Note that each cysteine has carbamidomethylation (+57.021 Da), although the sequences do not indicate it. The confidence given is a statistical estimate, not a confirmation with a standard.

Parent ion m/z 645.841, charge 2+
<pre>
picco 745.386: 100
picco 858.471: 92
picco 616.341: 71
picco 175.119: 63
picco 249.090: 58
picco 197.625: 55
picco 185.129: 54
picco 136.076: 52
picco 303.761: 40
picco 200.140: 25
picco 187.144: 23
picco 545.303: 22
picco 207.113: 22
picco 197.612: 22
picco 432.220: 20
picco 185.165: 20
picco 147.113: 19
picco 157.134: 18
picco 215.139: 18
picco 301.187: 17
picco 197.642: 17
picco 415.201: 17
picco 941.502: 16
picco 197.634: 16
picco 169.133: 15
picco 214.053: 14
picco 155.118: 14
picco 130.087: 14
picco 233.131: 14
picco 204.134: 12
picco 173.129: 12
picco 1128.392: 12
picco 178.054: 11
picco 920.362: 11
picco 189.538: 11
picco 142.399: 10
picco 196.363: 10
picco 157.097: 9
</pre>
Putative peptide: LATM[+15.9949]LEALQER
P(correct): 0.99
Modifications: oxidation on M4 | Calculated mass: 1289.6649 Da | Explained intensity: 51% | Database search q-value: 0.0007 | From protein: Caveolae associated protein 3 (CAVIN3, F7DT73) | Position in protein: 32-42
What each peak is:
157.13 → a2
175.12 → y1
185.13 → b2
249.09 → internal-TM[+15.9949]
415.20 → b4-H2O
432.22 → y3
545.30 → y4
616.34 → y5
745.39 → y6
858.47 → y7
941.50 → y8-CH4SO

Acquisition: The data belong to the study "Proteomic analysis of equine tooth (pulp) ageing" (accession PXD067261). The specimen is from Equus caballus. The sample: material: dental pulp of cheek tooth; extract: guanidine hydrochloride extract. Protease: trypsin. Data acquired on Q Exactive HF.